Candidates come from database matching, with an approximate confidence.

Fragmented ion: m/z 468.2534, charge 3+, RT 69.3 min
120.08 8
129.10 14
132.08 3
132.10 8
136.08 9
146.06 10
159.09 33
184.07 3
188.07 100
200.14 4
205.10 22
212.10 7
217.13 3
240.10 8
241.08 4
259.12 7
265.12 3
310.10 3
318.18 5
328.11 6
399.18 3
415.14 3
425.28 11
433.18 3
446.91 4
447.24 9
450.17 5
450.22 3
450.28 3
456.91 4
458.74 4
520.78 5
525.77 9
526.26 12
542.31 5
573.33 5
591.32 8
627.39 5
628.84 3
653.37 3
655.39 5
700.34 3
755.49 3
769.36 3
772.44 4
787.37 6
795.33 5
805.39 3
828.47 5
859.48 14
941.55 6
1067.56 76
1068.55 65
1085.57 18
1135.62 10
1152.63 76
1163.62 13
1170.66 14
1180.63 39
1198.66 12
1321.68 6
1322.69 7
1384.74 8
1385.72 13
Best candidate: QESAKSARLNLW, probability 90%
Precursor error: +1.4 ppm; Intensity explained: 45%; Bonds covered: 5 of 11; Species: Homo sapiens; Residues whose order the peaks leave open: Q1-E2, S3-K5, A7-N10
Peak assignments:
120.08 8 unassigned
129.10 14 unassigned
132.08 3 unassigned
132.10 8 unassigned
136.08 9 unassigned
146.06 10 unassigned
159.09 33 W immonium
184.07 3 unassigned
188.07 100 unassigned
200.14 4 AK internal
205.10 22 y(1)
212.10 7 unassigned
217.13 3 unassigned
240.10 8 b(2)-H2O
241.08 4 b(2)-NH3
259.12 7 unassigned
265.12 3 unassigned
310.10 3 unassigned
318.18 5 y(2)
328.11 6 b(3)-NH3
399.18 3 unassigned
415.14 3 unassigned
425.28 11 unassigned
433.18 3 unassigned
446.91 4 unassigned
447.24 9 unassigned
450.17 5 unassigned
450.22 3 unassigned
450.28 3 unassigned
456.91 4 unassigned
458.74 4 unassigned
520.78 5 unassigned
525.77 9 unassigned
526.26 12 b(5)-H2O
542.31 5 unassigned
573.33 5 y(10)++
591.32 8 b(11)-NH3++
627.39 5 unassigned
628.84 3 y(11)-H2O++
653.37 3 unassigned
655.39 5 unassigned
700.34 3 unassigned
755.49 3 unassigned
769.36 3 unassigned
772.44 4 y(6)
787.37 6 unassigned
795.33 5 unassigned
805.39 3 unassigned
828.47 5 unassigned
859.48 14 y(7)
941.55 6 unassigned
1067.56 76 b(10)-H2O
1068.55 65 b(10)-NH3
1085.57 18 b(10)
1135.62 10 unassigned
1152.63 76 unassigned
1163.62 13 unassigned
1170.66 14 a(11)
1180.63 39 b(11)-H2O
1198.66 12 b(11)
1321.68 6 unassigned
1322.69 7 unassigned
1384.74 8 unassigned
1385.72 13 unassigned

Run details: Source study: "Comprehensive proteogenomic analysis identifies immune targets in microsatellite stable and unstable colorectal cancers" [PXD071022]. The sample comes from Homo sapiens. Conditions of this sample: material: primary tumor tissue (rectum); clinical group: rectum adenocarcinoma; extract: HLA class I peptides (W6/32 immunoprecipitation). Data were acquired on peptides that had not been treated with a protease. Instrument = Orbitrap Ascend.